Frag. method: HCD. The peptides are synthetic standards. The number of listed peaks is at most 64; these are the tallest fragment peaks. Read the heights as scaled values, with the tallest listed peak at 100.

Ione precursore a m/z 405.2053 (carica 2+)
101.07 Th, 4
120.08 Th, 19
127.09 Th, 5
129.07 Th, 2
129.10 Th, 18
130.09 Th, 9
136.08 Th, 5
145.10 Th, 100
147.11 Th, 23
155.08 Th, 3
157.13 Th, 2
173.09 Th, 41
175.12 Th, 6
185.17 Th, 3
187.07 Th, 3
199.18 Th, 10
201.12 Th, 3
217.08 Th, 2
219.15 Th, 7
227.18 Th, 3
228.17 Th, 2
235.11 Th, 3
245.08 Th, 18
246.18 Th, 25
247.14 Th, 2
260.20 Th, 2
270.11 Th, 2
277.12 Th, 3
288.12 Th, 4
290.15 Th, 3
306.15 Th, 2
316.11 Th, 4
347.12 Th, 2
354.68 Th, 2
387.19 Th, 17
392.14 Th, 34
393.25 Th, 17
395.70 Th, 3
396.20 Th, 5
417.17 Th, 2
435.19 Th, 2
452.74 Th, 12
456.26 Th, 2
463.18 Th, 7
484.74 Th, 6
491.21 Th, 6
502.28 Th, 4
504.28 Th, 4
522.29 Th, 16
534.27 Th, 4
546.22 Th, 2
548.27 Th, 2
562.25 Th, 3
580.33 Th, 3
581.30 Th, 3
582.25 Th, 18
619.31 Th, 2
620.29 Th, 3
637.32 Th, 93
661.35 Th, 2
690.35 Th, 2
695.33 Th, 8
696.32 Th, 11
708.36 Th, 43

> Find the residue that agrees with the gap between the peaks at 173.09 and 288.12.
The peaks are 115.03 apart, matching aspartate (D) with residue mass 115.03.

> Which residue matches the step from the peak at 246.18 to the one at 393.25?
Observed 147.07, residue mass 147.07, matched to phenylalanine (F).

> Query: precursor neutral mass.
808.396 Da [(m/z − 1.00728) × 2].

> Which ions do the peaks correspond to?
120.08 F immonium, 129.10 y1-H2O, 130.09 y1-NH3, 145.10 a2, 147.11 y1, 155.08 b2-H2O, 173.09 b2, 187.07 AD internal, 217.08 DE-CO internal, 219.15 FV-CO internal, 228.17 y2-H2O, 245.08 DE internal, 246.18 y2, 247.14 FV internal, 270.11 b3-H2O, 277.12 EF internal, 288.12 b3, 316.11 ADE internal, 354.68 y6++, 392.14 DEF internal, 393.25 y3, 396.20 parent-H2O++, 491.21 DEFV internal, 504.28 y4-H2O, 522.29 y4, 546.22 b5-H2O, 619.31 y5-H2O, 620.29 y5-NH3, 637.32 y5, 690.35 y6-H2O, 708.36 y6

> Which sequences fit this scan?
TADEFVK
Certainty: near certain

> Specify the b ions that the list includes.
b2 and b3.

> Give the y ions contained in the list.
y1, y2, y3, y4, y5 and y6.

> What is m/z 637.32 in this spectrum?
m/z 637.32, ion y5, the last 5 residues (DEFVK), charge 1+.